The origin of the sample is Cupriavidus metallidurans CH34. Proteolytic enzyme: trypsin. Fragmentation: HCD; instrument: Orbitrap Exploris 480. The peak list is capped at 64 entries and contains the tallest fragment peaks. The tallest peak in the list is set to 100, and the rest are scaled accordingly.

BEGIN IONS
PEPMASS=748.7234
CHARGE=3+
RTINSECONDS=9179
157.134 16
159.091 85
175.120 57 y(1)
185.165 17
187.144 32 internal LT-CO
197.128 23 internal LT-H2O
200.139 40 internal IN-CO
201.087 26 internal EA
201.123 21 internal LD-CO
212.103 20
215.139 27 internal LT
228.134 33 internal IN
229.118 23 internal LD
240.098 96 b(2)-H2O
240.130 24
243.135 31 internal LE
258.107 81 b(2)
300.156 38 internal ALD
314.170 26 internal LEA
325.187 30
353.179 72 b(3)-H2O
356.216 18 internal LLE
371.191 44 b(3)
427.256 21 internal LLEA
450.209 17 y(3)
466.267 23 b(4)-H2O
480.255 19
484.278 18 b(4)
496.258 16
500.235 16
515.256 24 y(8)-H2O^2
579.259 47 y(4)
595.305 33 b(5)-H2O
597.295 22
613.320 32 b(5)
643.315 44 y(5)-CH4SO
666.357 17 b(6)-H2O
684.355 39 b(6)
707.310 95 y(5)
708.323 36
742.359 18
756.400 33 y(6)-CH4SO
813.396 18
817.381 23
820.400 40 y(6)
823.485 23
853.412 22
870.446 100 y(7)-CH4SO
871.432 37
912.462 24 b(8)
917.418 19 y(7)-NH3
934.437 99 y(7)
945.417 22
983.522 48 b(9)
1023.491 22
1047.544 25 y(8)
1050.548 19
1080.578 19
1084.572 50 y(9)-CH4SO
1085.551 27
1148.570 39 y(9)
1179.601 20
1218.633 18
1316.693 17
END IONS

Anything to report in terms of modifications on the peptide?
Yes. To be listed: oxidation on M17.

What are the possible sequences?
* EQLLEALDALTINIQEM(ox)QR (confidence 0.99)

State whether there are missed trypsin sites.
Zero.

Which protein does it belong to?
Pyridoxal-dependent decarboxylase (Rmet_0460, Q1LR80), residues 469 to 487.

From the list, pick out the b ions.
b2, b3, b4, b5, b6, b8 and b9.

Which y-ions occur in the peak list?
y1, y3, y4, y5, y6, y7, y8 and y9.